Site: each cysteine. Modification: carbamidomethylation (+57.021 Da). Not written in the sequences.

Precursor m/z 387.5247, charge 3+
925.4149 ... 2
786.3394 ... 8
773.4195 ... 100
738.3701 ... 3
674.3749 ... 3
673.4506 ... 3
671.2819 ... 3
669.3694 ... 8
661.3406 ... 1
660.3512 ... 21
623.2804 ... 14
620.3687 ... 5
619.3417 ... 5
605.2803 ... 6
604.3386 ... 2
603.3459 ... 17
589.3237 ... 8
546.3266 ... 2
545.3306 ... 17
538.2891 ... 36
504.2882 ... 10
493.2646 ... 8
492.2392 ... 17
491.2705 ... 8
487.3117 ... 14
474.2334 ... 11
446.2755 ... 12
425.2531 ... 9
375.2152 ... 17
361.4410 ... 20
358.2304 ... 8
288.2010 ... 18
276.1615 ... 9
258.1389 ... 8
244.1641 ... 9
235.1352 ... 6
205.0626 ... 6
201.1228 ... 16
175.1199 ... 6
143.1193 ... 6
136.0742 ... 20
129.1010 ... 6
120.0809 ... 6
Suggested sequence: KFESMYVEK (confident, 99%)
Modifications: none
Error: -5.2 ppm
Intensity explained: 31%
Cleavages seen: 4 of 8
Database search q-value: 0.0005
Observed mass: 1159.552 Da
Residues the ladder does not order: K1-F2, E3-S4, V7-K9
Annotation:
925.4149 ... 2 (?)
786.3394 ... 8 (b6)
773.4195 ... 100 (?)
738.3701 ... 3 (y6-H2O)
674.3749 ... 3 (?)
673.4506 ... 3 (?)
671.2819 ... 3 (?)
669.3694 ... 8 (?)
661.3406 ... 1 (?)
660.3512 ... 21 (?)
623.2804 ... 14 (b5)
620.3687 ... 5 (?)
619.3417 ... 5 (?)
605.2803 ... 6 (b5-H2O)
604.3386 ... 2 (?)
603.3459 ... 17 (?)
589.3237 ... 8 (?)
546.3266 ... 2 (?)
545.3306 ... 17 (?)
538.2891 ... 36 (y4)
504.2882 ... 10 (?)
493.2646 ... 8 (?)
492.2392 ... 17 (b4)
491.2705 ... 8 (?)
487.3117 ... 14 (?)
474.2334 ... 11 (b4-H2O)
446.2755 ... 12 (?)
425.2531 ... 9 (?)
375.2152 ... 17 (y3)
361.4410 ... 20 (?)
358.2304 ... 8 (?)
288.2010 ... 18 (?)
276.1615 ... 9 (b2)
258.1389 ... 8 (y2-H2O)
244.1641 ... 9 (?)
235.1352 ... 6 (?)
205.0626 ... 6 (?)
201.1228 ... 16 (?)
175.1199 ... 6 (?)
143.1193 ... 6 (?)
136.0742 ... 20 (immonium Y)
129.1010 ... 6 (y1-H2O)
120.0809 ... 6 (immonium F)

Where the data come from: The proteins underwent trypsin digestion.